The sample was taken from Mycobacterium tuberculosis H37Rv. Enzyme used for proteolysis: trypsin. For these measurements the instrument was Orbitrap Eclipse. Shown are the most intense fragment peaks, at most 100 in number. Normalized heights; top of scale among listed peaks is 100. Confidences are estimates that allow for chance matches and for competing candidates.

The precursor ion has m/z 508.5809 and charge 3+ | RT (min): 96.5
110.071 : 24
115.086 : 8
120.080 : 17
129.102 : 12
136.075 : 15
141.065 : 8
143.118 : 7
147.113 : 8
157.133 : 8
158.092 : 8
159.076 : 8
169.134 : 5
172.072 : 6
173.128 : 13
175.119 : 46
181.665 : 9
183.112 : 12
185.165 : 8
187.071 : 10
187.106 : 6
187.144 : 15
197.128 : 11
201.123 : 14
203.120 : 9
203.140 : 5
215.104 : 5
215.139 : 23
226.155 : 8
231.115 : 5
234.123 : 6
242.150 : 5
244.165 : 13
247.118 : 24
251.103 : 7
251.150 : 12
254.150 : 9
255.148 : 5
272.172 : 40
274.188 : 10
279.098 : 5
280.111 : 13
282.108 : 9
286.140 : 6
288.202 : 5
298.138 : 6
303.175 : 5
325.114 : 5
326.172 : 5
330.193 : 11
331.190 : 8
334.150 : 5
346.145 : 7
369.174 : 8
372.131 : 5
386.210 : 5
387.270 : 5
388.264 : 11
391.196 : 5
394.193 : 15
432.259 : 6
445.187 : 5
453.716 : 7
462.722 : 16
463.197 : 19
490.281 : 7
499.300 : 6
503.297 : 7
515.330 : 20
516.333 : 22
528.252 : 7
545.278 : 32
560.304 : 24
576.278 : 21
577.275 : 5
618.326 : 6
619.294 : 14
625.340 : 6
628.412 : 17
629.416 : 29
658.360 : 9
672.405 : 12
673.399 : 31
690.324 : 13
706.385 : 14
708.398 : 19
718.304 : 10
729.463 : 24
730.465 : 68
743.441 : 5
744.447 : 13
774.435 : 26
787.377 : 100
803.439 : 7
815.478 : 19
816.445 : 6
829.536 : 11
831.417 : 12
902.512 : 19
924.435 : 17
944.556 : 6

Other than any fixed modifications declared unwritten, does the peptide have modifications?
None.

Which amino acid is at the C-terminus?
Arginine, i.e. R.

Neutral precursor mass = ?
1522.721 Da, from (m/z − 1.00728) × 3.

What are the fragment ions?
175.119 → y1 +R
272.172 → y2 +P
690.324 → y6
787.377 → y7 +P
394.193 → y7++
924.435 → y8 +H
462.722 → y8++
172.072 → b2 +NG
158.092 → y1-NH3
255.148 → y2-NH3
453.716 → y8-H2O++
110.071 → immonium H

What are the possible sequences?
NGDTVIHPASMEPR (almost certain, 99%)

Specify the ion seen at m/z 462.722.
The ion observed at m/z 462.722 is y8++. It represents the last 8 residues (HPASMEPR), charge 2+.

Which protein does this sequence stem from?
Valine--tRNA ligase (valS, P9WFS9), residues 387 to 400.